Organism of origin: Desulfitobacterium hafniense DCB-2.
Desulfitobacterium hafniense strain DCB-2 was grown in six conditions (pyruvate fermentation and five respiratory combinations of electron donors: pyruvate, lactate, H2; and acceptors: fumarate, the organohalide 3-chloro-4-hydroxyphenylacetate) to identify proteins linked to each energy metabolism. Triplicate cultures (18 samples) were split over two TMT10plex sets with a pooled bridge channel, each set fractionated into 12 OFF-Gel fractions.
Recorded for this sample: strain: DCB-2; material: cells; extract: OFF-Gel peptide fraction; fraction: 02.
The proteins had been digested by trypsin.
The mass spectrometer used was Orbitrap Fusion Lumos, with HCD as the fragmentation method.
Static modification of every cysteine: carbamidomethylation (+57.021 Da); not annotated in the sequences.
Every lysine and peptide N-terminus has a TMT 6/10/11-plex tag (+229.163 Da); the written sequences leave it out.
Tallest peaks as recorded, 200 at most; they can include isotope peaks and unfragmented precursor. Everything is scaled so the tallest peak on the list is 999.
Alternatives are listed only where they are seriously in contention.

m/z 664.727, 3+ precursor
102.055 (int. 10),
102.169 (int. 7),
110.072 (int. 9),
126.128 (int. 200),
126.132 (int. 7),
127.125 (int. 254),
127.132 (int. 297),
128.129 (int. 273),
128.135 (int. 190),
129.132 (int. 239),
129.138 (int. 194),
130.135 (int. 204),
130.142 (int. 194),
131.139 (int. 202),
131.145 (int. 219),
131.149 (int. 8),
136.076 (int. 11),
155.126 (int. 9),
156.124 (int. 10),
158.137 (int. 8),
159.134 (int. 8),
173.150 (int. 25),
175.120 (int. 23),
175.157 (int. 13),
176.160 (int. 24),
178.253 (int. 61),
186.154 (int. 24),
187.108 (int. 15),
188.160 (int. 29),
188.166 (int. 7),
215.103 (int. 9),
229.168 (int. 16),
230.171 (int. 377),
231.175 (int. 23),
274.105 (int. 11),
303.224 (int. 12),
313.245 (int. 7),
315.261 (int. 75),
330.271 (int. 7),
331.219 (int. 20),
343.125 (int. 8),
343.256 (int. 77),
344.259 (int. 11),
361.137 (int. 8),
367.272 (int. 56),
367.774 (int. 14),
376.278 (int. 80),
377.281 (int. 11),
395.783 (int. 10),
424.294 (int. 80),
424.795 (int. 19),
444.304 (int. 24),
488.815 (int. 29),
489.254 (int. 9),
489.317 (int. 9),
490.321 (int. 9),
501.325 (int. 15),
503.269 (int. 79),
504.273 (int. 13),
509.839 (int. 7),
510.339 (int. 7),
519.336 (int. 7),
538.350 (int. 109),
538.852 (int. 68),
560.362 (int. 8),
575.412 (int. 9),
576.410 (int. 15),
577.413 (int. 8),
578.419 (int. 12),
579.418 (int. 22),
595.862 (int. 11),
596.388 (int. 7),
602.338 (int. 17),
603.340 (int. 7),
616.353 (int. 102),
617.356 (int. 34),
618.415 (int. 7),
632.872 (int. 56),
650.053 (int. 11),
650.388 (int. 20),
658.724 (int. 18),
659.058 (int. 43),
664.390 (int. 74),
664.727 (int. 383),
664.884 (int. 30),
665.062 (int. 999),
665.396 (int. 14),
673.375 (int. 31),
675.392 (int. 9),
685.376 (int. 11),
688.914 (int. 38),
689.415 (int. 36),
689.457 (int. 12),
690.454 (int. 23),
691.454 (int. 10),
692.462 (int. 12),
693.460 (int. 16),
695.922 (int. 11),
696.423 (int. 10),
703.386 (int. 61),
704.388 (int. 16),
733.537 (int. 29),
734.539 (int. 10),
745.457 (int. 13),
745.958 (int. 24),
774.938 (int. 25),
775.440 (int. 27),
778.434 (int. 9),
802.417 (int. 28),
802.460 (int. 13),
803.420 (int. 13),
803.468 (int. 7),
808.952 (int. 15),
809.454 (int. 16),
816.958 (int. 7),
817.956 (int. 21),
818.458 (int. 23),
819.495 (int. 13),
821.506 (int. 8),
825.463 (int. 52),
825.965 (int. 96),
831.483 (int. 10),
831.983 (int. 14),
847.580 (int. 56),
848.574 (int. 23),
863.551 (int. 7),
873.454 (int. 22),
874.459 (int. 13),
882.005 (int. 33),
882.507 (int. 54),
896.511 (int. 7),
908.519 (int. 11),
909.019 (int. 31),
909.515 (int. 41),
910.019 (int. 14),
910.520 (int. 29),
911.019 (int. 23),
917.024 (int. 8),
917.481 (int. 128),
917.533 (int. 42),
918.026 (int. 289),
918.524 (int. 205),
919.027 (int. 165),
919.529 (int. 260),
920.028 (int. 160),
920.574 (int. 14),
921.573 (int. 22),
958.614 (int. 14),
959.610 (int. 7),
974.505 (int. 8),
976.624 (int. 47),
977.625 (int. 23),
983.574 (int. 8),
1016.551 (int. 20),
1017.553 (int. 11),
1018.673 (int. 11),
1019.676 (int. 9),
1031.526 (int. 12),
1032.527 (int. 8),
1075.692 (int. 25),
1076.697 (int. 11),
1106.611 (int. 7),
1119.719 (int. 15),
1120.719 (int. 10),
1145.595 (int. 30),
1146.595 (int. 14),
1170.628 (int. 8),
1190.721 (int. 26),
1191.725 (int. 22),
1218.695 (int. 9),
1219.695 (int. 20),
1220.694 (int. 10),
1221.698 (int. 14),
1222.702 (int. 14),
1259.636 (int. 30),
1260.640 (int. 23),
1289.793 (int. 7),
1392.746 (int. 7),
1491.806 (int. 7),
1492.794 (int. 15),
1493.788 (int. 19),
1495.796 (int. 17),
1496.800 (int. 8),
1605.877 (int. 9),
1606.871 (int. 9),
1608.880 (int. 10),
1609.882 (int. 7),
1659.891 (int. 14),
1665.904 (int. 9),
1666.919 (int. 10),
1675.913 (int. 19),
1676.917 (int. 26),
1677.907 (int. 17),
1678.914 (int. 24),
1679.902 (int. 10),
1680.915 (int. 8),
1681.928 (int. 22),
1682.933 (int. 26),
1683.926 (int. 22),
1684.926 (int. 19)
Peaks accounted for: E immonium 102.06 | reporter 126.13 | reporter 126.13 | reporter 127.13 | reporter 127.13 | reporter 128.13 | reporter 128.14 | reporter 129.13 | reporter 129.14 | reporter 130.14 | reporter 130.14 | reporter 131.14 | reporter 131.15 | reporter 131.15 | tag ion 230.17 | tag ion isotope 231.18 | internal TGD 274.11 | a(1) 315.26 | b(1) 343.26 | b(1) isotope 344.26 | internal TGDS 361.14 | y(2)^2+ 367.27 | y(2)^2+ isotope 367.77 | y(1) 376.28 | y(1) isotope 377.28 | y(3)^2+ 395.78 | y(4)^2+ 424.29 | y(4)^2+ isotope 424.80 | b(2) 444.30 | y(5)^2+ 488.82 | y(5)^2+ isotope 489.32 | b(3) 501.33 | y(6)^2+ 538.35 | y(6)^2+ isotope 538.85 | y(7)^2+ 595.86 | b(4) 616.35 | b(4) isotope 617.36 | precursor-H2O^3+ 658.72 | precursor-NH3^3+ 659.06 | precursor^3+ 664.73 | a(5) 675.39 | b(5)-H2O 685.38 | y(9)^2+ 688.91 | y(9)^2+ isotope 689.42 | b(5) 703.39 | b(5) isotope 704.39 | y(2) 733.54 | y(2) isotope 734.54 | y(11)^2+ 774.94 | y(11)^2+ isotope 775.44 | b(6) 802.46 | b(6) isotope 803.47 | b(12)^2+ 808.95 | b(12)^2+ isotope 809.45 | y(12)-NH3^2+ 816.96 | y(12)^2+ 825.46 | y(12)^2+ isotope 825.97 | y(4) 847.58 | b(7) 917.48 | y(5)-H2O 958.61 | y(5)-H2O isotope 959.61 | y(5) 976.62 | y(5) isotope 977.63 | b(8) 1016.55 | b(8) isotope 1017.55 | y(6) 1075.69 | y(6) isotope 1076.70 | b(9) 1145.60 | b(9) isotope 1146.60 | y(7) 1190.72 | y(7) isotope 1191.73 | b(11) 1259.64 | b(11) isotope 1260.64 | y(8) 1289.79
Candidate sequences:
- ITGDSVDVEGGKK, 99%
Explained intensity: 56%; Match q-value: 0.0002; Protein: UPF0182 protein DSY1630 (DSY1630, Q24X23); Residues: 923-935; Species: Desulfitobacterium hafniense; Neutral mass: 1991.159 Da